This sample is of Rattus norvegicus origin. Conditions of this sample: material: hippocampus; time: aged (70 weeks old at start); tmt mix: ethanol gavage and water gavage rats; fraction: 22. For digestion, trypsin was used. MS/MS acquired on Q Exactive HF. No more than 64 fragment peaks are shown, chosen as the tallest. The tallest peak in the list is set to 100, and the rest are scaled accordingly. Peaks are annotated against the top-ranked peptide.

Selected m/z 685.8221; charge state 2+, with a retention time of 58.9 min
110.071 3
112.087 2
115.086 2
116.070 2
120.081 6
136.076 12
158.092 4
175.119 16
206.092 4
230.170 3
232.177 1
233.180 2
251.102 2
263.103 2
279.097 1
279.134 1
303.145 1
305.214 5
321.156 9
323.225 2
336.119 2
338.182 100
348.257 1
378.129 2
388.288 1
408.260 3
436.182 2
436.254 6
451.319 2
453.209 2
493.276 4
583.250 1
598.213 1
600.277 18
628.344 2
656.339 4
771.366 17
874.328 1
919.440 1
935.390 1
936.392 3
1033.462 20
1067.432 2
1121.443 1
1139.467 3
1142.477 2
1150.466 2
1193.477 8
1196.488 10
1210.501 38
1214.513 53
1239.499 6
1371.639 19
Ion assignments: 175.119 -> y1 +R | 338.182 -> y2 +Y | 453.209 -> y3 +D | 600.277 -> y4 +F | 935.390 -> y7 +GYD | 436.254 -> b1 +[TMTpro]-M | 493.276 -> b2 +G | 656.339 -> b3 +Y | 771.366 -> b4 +D | 1033.462 -> b6 +FD | 158.092 -> y1-NH3 | 321.156 -> y2-NH3 | 436.182 -> y3-NH3 | 583.250 -> y4-NH3 | 408.260 -> a1 | 628.344 -> a3 | 251.102 -> YD-CO internal | 263.103 -> DF internal | 279.097 -> YD internal | 336.119 -> GYD internal | 378.129 -> DFD internal | 112.087 -> Imm-R-NH3 | 120.081 -> Imm-F | 136.076 -> Imm-Y | 305.214 -> intact tag
First choice: [TMTpro]-MGYDFDYR
Est. probability: 0.99
Modified residues: a TMTpro tag on the N-terminus | Elemental formula: C56[13C]7H88N12[15N]2O18S | Mass error: -0.1 ppm | Share of listed intensity explained: 58% | Backbone bonds with an ion: 7 of 7 | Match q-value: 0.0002 | Neutral mass: 1369.630 Da | Order not fixed by the main ion series: none